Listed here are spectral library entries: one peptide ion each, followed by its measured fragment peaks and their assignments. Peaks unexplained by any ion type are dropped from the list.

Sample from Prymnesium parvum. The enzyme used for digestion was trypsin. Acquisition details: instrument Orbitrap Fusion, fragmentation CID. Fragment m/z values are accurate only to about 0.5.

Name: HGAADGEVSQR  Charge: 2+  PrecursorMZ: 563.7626
167.14 = 7 "a2"
175.12 = 30 "y1"
195.06 = 54 "b2"
248.15 = 47 "b3-H2O"
266.08 = 30 "b3"
303.14 = 15 "y2"
337.14 = 23 "b4"
373.19 = 9 "y3-NH3"
390.21 = 15 "y3"
452.24 = 82 "b5"
453.16 = 12 "b5 13C"
489.27 = 23 "y4"
490.30 = 8 "y4 13C"
554.79 = 100 "p-H2O++"
638.34 = 14 "b7"
675.33 = 83 "y6"
790.36 = 38 "y7"
791.41 = 20 "y7 13C"
861.48 = 62 "y8"
862.39 = 23 "y8 13C"
932.47 = 81 "y9"
933.46 = 33 "y9 13C"
989.50 = 77 "y10"
990.49 = 42 "y10 13C"
Probability correct: 98%

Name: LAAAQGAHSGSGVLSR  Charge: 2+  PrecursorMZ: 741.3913
256.13 = 18 "b3"
375.16 = 18 "y3"
427.21 = 10 "a5"
450.25 = 56 "y9++"
495.29 = 27 "b6-NH3"
531.25 = 11 "y5"
555.37 = 20 "a7"
578.32 = 17 "y12++"
675.51 = 32 "y7"
684.85 = 19 "y15++"
720.42 = 37 "b8"
732.44 = 100 "p-H2O++"
762.37 = 69 "y8"
807.52 = 21 "b9"
899.52 = 74 "y9"
970.47 = 15 "y10"
1027.50 = 66 "y11"
1155.57 = 29 "y12"
Probability correct: 99%

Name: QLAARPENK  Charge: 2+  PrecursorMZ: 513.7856
214.20 = 5 "a2"
242.14 = 4 "b2"
261.19 = 14 "y2"
313.24 = 3 "b3"
367.19 = 3 "b4-NH3"
470.32 = 3 "y4-NH3"
487.25 = 6 "y4"
504.81 = 100 "p-H2O++"
540.38 = 1 "b5"
714.54 = 3 "y6"
749.49 = 5 "b7-NH3"
766.46 = 12 "b7"
785.48 = 20 "y7"
880.48 = 5 "b8"
Probability correct: 99%

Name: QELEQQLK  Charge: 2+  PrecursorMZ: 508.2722
243.18 = 3 "y2-NH3"
260.17 = 2 "y2"
353.20 = 2 "b3-H2O"
354.20 = 6 "b3-NH3"
379.74 = 5 "y6++"
388.26 = 5 "y3"
483.23 = 5 "b4-NH3"
499.37 = 100 "p-H2O++"
516.39 = 10 "y4"
645.34 = 7 "y5"
739.30 = 2 "b6-NH3"
758.45 = 5 "y6"
852.45 = 4 "b7-NH3"
Probability correct: 99%

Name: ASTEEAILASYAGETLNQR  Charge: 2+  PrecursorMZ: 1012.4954
530.20 = 15 "y4"
631.33 = 43 "y5"
632.45 = 20 "y5 13C"
760.50 = 23 "y6"
799.39 = 14 "y7-H2O"
815.32 = 12 "b8"
817.42 = 100 "y7"
818.41 = 54 "y7 13C"
886.57 = 24 "b9"
888.55 = 44 "y8"
973.37 = 15 "b10"
1051.51 = 38 "y9"
1052.52 = 25 "y9 13C"
1118.48 = 20 "b11-H2O"
1138.66 = 44 "y10"
1207.55 = 20 "b12"
1322.63 = 13 "y12"
Probability correct: 99%